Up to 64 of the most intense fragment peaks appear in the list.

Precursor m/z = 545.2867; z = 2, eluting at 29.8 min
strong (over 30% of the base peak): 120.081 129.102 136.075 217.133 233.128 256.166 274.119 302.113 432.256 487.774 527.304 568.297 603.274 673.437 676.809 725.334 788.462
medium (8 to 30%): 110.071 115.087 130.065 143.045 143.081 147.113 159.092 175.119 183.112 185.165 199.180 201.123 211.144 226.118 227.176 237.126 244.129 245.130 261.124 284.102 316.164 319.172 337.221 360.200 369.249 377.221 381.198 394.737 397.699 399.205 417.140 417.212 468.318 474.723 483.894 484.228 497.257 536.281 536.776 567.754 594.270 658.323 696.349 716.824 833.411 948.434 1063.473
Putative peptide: DWDKLLSGR 0.99
Formula: C48H76N14O15 | Theoretical neutral mass: 1088.5615 Da | Mass error: -2.4 ppm | Share of listed intensity explained: 31% | Protein: Peptidase S1 and S6 chymotrypsin/Hap (Amuc_0176, B2ULX6) | Position in protein: 211-219 | Organism: Akkermansia muciniphila | Order not fixed by the main ion series: K4-L5, S7-G8
Peak labels: immonium W = 159.092; y1 = 175.119; a2 = 274.119; b2-H2O = 284.102; b2 = 302.113; y3 = 319.172; y6^2 = 337.221; y7^2 = 394.737; b3 = 417.140; y4 = 432.256; y8^2 = 487.774; precursor-H2O^2 = 536.281; precursor-NH3^2 = 536.776; b5 = 658.323; y6 = 673.437; y7 = 788.462
Probable co-eluting peptide: AALLVPYPFAADDHQAHNAR (4+), giving b2 = 143.081; b3 = 256.166; y3 = 360.200; b4 = 369.249; b5 = 468.318; y4 = 497.257; y5 = 568.297; y6 = 696.349; y7 = 833.411; y8 = 948.434; y9 = 1063.473

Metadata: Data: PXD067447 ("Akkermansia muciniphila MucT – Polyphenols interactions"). organism=Akkermansia muciniphila ATCC BAA-835. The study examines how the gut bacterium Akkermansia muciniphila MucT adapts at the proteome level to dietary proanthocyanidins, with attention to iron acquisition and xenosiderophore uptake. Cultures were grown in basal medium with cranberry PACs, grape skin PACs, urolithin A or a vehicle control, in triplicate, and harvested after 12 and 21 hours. Sample conditions: strain: MucT (ATCC BAA-835); material: cells; medium: basal medium; treatment: vehicle control; time: 12 h. Digestion protease: trypsin. Instrument: Orbitrap Exploris 480, HCD.